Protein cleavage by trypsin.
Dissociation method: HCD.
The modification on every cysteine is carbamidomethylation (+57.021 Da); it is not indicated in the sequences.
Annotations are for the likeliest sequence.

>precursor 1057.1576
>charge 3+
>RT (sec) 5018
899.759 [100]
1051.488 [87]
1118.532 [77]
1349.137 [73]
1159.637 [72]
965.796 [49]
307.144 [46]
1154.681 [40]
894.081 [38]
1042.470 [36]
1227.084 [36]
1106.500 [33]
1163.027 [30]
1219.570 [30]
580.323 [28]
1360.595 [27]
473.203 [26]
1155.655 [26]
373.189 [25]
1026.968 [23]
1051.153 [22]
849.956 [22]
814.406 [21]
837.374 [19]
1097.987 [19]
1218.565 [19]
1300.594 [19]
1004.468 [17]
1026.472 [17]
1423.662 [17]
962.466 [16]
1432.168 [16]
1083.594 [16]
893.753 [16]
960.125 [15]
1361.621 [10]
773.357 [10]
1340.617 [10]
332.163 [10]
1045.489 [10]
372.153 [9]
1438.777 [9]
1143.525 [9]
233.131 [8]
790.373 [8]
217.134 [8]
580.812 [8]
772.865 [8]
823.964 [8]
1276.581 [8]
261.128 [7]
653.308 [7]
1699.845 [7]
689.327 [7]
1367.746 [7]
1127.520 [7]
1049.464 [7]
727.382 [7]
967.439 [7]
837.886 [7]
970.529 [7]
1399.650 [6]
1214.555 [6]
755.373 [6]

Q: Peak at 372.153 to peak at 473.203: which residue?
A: With a residue mass of 101.048, threonine (T) matches the gap of 101.050.

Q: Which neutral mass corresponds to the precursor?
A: 3168.451 Da, obtained as 3 × (m/z − 1.00728).

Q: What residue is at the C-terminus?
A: Residue: lysine (K).

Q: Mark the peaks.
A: 307.144: y2; 755.373: y6; 1118.532: y9; 1219.570: y10; 772.865: y13(2+); 837.374: y14(2+); 962.466: y16(2+); 1042.470: y17(2+); 1106.500: y18(2+); 1163.027: y19(2+); 1227.084: y20(2+); 1300.594: y21(2+); 1349.137: y22(2+); 1399.650: y23(2+); 965.796: y24(3+); 372.153: b3; 473.203: b4; 1026.472: b17(2+); 1143.525: b19(2+); 1432.168: b24(2+); 1004.468: y8-NH3; 1097.987: y18-NH3(2+); 1218.565: y20-NH3(2+); 1340.617: y22-NH3(2+); 967.439: b16-NH3(2+); 1423.662: b24-NH3(2+); 1051.153: parent-H2O(3+); 1051.488: parent-NH3(3+); 373.189: int PFQ; 1026.968: b17(2+) M+1

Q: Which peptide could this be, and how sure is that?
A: {"[Gln->pyro-Glu]-QYPTPFQLQCHIESTHTPHEFSTICK": 0.99}